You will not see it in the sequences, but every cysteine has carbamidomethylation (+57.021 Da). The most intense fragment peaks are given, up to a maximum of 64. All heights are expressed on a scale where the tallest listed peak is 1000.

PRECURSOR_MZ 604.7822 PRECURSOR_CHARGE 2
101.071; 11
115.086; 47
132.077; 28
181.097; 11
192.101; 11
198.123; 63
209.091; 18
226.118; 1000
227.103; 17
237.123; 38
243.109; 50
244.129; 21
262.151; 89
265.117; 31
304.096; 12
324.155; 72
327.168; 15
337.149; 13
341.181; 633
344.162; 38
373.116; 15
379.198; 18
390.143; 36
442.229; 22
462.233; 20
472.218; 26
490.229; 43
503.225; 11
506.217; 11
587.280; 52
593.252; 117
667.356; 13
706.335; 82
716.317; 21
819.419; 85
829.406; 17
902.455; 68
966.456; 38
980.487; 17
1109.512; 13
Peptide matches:
1) NQM[Oxidation]LISEDSR | 99%
Cleavages seen: 6 of 9 | Observed mass: 1207.550 Da
Fragment assignments: 262.151 y2 | 506.217 y4 | 593.252 y5 | 706.335 y6 | 819.419 y7 | 966.456 y8 | 243.109 b2 | 390.143 b3 | 503.225 b4 | 902.455 y8-CH4SO | 373.116 b3-NH3 | 101.071 imm(Q)

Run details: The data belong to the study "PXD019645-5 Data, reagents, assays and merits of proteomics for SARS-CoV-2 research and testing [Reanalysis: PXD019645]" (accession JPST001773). Peptides were produced with trypsin as the protease. The spectra were recorded on Orbitrap Fusion Lumos.